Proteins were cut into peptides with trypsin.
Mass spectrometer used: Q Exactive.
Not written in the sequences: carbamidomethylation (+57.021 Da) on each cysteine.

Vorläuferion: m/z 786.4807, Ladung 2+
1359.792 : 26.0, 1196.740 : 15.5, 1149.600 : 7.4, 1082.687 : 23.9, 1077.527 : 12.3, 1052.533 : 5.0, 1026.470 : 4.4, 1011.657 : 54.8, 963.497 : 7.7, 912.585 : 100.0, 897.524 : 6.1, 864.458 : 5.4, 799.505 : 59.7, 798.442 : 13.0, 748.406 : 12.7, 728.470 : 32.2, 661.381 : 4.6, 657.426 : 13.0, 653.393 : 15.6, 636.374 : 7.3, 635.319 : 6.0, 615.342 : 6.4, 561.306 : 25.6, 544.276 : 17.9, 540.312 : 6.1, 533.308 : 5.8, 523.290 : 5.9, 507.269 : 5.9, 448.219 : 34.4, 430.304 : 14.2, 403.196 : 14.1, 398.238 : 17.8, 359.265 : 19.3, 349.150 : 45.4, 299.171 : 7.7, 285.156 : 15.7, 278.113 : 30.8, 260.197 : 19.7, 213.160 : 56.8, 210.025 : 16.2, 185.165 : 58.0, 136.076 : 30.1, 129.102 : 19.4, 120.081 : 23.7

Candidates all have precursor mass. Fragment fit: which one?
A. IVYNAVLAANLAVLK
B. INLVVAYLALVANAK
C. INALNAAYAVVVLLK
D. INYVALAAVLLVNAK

Choose A, IVYNAVLAANLAVLK.

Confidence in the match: 0.99
Fragment annotation: y2 +LK = 260.197; y3 +V = 359.265; y4 +A = 430.304; y6 +NL = 657.426; y7 +A = 728.470; y8 +A = 799.505; y9 +L = 912.585; y10 +V = 1011.657; y11 +A = 1082.687; y12 +N = 1196.740; y13 +Y = 1359.792; b2 +IV = 213.160; b5 +YNA = 561.306; y1-18 = 129.102; b5-17 = 544.276; b9-18 = 897.524; a2 = 185.165; a5 = 533.308; int. YN = 278.113; int. NAV = 285.156; int. ANL = 299.171; int. YNA = 349.150; int. NAVL = 398.238; int. VYNA = 448.219; imm(Y) = 136.076